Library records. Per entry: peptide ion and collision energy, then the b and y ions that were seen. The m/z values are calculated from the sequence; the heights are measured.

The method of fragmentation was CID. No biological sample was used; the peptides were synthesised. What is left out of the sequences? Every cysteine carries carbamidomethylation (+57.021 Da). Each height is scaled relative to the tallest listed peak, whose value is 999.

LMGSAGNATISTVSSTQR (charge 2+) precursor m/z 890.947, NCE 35
303.178	20	y2
389.185	10	b4
404.225	60	y3
460.222	30	b5
491.257	140	y4
517.244	20	b6
578.289	629	y5
631.287	30	b7
632.828	30	y12(2+)
677.358	170	y6
702.324	100	b8
740.374	40	y15(2+)
768.884	240	y16(2+)
778.405	240	y7
803.372	70	b9
834.404	60	y17(2+)
865.437	999	y8
916.456	150	b10
978.521	350	y9
1003.488	40	b11
1079.569	509	y10
1104.535	30	b12
1150.606	240	y11
1203.604	110	b13
1264.649	90	y12
1290.636	50	b14
1321.671	240	y13
1377.668	10	b15
1392.708	70	y14
1479.740	10	y15
1536.761	30	y16
1606.774	20	b17

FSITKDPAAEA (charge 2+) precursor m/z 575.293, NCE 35
219.098	40	y2
235.108	40	b2
290.135	20	y3
348.192	30	b3
430.729	20	b8(2+)
449.239	70	b4
458.225	210	y5
466.248	70	b9(2+)
501.759	20	y10(2+)
530.769	999	b10(2+)
692.361	80	b6
701.346	100	y7
802.394	220	y8
860.451	90	b8
915.478	110	y9
931.488	230	b9
1002.510	20	y10

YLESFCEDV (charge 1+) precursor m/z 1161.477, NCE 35
406.197	40	b3
493.229	90	b4
522.186	230	y4
640.298	160	b5
669.255	210	y5
756.287	190	y6
800.328	190	b6
885.329	220	y7
929.371	280	b7
998.414	20	y8
1044.398	999	b8

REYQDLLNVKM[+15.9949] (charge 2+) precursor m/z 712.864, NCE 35
286.151	20	b2
294.148	200	y2
393.217	100	y3
403.196	30	b6(2+)
449.214	30	b3
459.738	50	b7(2+)
507.260	140	y4
516.759	90	b8(2+)
566.293	220	b9(2+)
577.273	80	b4
620.344	90	y5
630.341	20	b10(2+)
692.300	619	b5
733.428	270	y6
805.384	290	b6
848.455	30	y7
918.468	500	b7
976.513	10	y8
1032.511	480	b8
1131.579	999	b9
1139.577	20	y9
1259.674	170	b10

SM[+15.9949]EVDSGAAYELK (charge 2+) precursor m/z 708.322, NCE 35
235.075	180	b2
260.197	100	y2
364.117	230	b3
376.203	30	y7(2+)
389.239	160	y3
419.719	10	y8(2+)
463.186	310	b4
477.232	20	y9(2+)
552.303	310	y4
578.213	210	b5
591.288	30	y11(2+)
623.340	260	y5
664.806	90	y12(2+)
665.245	200	b6
694.377	170	y6
722.266	30	b7
751.398	280	y7
793.303	110	b8
838.430	350	y8
864.340	140	b9
953.457	999	y9
1027.404	140	b10
1052.526	300	y10
1156.446	120	b11
1181.568	500	y11
1269.530	90	b12

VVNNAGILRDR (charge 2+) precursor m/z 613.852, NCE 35
175.119	80	y1
199.144	30	b2
290.146	50	y2
313.187	40	b3
336.711	10	y5(2+)
365.222	60	y6(2+)
400.741	80	y7(2+)
427.230	50	b4
446.247	10	y3
457.762	100	y8(2+)
469.283	20	b9(2+)
498.267	130	b5
514.783	320	y9(2+)
526.796	30	b10(2+)
555.289	100	b6
559.331	40	y4
564.318	120	y10(2+)
668.373	20	b7
672.415	10	y5
729.437	70	y6
800.474	40	y7
914.517	20	y8
937.558	80	b9
1028.560	30	y9
1052.585	999	b10

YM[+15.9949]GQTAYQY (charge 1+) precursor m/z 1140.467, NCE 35
368.127	20	b3
473.203	20	y3
496.186	150	b4
544.240	10	y4
597.234	90	b5
645.288	140	y5
668.271	330	b6
773.346	20	y6
830.368	260	y7
831.334	579	b7
959.393	999	b8
977.403	40	y8